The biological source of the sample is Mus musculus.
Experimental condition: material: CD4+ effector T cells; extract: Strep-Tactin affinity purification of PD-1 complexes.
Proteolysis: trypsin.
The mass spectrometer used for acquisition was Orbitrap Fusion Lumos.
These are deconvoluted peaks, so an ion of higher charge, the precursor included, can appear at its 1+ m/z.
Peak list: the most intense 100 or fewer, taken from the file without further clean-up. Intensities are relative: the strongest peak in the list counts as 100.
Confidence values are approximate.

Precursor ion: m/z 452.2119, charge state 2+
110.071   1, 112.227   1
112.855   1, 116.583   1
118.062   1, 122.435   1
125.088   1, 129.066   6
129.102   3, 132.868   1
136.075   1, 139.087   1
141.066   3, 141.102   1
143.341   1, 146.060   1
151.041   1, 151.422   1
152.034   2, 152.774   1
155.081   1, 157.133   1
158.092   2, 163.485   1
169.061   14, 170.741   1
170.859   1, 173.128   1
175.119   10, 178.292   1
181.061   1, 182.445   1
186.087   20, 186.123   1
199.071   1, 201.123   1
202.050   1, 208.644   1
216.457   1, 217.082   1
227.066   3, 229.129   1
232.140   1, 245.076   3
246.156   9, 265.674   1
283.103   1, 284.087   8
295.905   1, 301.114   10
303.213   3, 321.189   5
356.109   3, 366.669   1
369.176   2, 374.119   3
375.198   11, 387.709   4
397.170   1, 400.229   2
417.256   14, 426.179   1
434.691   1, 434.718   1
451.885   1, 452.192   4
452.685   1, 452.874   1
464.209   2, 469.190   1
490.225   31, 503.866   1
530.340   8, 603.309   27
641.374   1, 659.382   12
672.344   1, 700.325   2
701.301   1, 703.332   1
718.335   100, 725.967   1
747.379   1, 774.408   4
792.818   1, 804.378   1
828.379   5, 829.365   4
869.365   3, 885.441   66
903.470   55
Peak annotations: y1 +R = 175.119 | y2 +A = 246.156 | y3 +E = 375.198 | y4 +D = 490.225 | y5 +L = 603.309 | y6 +D = 718.335 | b2 +AG = 129.066 | b3 +G = 186.087 | b4 +D = 301.114 | y2-NH3 = 229.129 | y6-H2O = 700.325 | b4-H2O = 283.103 | a3 = 158.092 | DE-CO internal = 217.082 | DE-H2O internal = 227.066 | DE internal = 245.076
Possible peptides: {"AGGDLDEAR": "99%"}
Modified residues: none
Protein's organism: Mus musculus
Termini: one end was not made by the enzyme